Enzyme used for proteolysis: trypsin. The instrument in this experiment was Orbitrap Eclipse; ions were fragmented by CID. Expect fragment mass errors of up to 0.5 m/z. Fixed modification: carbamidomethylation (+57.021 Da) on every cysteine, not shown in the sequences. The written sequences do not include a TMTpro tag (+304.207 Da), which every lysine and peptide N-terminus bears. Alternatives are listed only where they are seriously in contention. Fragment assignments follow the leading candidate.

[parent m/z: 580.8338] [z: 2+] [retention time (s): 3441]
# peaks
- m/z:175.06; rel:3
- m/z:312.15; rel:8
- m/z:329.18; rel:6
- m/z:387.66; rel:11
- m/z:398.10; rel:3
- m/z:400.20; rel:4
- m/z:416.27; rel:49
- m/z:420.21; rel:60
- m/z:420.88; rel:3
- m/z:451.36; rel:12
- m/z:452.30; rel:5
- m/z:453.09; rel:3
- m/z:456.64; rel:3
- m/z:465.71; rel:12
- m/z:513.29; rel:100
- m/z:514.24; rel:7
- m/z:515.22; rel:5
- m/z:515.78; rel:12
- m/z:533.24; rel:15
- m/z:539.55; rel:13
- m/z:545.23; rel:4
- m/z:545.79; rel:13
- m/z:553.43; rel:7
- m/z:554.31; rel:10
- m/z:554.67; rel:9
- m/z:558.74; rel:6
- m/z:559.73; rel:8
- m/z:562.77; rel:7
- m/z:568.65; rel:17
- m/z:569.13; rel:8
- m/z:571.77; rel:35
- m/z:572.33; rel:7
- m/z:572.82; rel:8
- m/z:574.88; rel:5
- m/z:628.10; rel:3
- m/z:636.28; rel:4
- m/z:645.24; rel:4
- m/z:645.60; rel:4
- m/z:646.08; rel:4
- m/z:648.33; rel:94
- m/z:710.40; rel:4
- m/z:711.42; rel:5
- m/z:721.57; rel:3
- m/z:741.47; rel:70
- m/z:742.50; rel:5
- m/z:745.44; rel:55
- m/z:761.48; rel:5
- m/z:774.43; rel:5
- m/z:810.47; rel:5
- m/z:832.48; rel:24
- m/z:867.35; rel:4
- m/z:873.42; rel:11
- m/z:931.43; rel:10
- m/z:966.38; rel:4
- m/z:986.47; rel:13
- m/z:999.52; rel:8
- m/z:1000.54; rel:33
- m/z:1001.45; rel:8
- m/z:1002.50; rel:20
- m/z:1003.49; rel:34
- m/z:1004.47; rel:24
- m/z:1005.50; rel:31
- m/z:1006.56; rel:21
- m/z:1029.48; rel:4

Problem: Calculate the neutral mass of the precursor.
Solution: 1159.653 Da, obtained as 2 × (m/z − 1.00728).

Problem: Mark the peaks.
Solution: 175.06 (y1), 329.18 (y3), 400.20 (y4), 513.29 (y5), 741.47 (y7), 420.21 (b1), 533.24 (b2), 648.33 (b3), 761.48 (b4), 832.48 (b5), 986.47 (b7), 312.15 (y3-NH3), 571.77 (parent-H2O++), 514.24 (y5 isotope), 742.50 (y7 isotope)

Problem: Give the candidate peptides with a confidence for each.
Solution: {"DLDIAPGR": "confident"}

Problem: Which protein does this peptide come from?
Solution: Phage shock protein PspC N-terminal domain-containing protein (KY5_4880c, A0A291QEA2), residues 411 to 418.

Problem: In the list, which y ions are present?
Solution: y1, y3, y4, y5 and y7.